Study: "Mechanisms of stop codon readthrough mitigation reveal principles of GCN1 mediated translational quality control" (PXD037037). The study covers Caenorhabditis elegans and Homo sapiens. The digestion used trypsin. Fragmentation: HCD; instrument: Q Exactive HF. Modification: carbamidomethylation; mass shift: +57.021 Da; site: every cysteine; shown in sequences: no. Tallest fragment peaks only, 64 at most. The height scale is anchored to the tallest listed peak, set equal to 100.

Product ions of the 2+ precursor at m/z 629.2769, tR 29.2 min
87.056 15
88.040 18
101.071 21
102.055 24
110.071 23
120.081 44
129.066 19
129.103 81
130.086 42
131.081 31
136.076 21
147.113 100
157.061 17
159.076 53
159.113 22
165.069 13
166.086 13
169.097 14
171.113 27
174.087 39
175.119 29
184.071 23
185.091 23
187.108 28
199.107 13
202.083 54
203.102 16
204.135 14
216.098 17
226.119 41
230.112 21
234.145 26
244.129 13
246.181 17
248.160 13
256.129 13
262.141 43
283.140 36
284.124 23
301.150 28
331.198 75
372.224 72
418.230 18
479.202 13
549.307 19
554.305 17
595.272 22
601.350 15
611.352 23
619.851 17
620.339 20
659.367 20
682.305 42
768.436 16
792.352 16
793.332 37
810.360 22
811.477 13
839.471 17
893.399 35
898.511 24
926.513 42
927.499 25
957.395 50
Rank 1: NSVM(+15.99)QSGFEDK (confidence 0.99)
Elemental formula: C51H80N14O21S
Calculated monoisotopic mass: 1256.5343 Da
Precursor error: +3.9 ppm
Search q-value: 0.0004
Protein: AMP deaminase (ampd-1, A0A2C9C377)
Observed mass: 1256.539 Da
Peak assignments: 147.113 (y1), 262.141 (y2), 595.272 (y5), 682.305 (y6), 810.360 (y7), 957.395 (y8), 479.202 (y8^2), 202.083 (b2), 301.150 (b3), 129.103 (y1-H2O), 130.086 (y1-NH3), 244.129 (y2-H2O), 792.352 (y7-H2O), 793.332 (y7-NH3), 893.399 (y8-CH4SO), 184.071 (b2-H2O), 283.140 (b3-H2O), 284.124 (b3-NH3), 87.056 (a1), 174.087 (a2), 88.040 (Imm-D), 101.071 (Imm-Q), 102.055 (Imm-E), 120.081 (Imm-F)